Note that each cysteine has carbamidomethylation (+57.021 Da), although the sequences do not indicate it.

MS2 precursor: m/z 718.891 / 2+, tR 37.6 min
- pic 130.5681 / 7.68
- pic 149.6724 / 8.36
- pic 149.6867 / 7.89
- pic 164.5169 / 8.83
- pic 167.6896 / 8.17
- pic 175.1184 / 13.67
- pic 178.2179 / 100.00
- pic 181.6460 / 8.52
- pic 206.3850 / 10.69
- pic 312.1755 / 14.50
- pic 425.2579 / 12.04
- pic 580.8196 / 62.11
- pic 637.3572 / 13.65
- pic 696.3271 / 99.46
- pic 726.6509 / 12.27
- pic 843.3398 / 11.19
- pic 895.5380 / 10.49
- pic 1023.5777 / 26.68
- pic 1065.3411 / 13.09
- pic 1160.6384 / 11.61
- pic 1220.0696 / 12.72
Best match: YLHENK[+114.0429]IIHR, probability 0.99
Bonds covered: 6 of 9; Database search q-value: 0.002; Protein's organism: Homo sapiens; Observed mass: 1435.767 Da; Residues the ladder does not order: E4-I7
Peaks accounted for: 175.1184 [y1], 312.1755 [y2], 425.2579 [y3], 1023.5777 [y7], 1160.6384 [y8], 580.8196 [y8++], 637.3572 [y9++]

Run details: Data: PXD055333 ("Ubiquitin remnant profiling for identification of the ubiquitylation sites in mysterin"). The specimen is from Homo sapiens. Sample conditions: strain: HEK293T; material: cells; genotype: mysterin RING finger mutant (H4014N) overexpression; extract: K-ε-GG ubiquitin remnant peptide enrichment. Digestion of the proteins employed trypsin. The mass spectrometer used was Orbitrap Fusion Lumos, with HCD as the fragmentation method.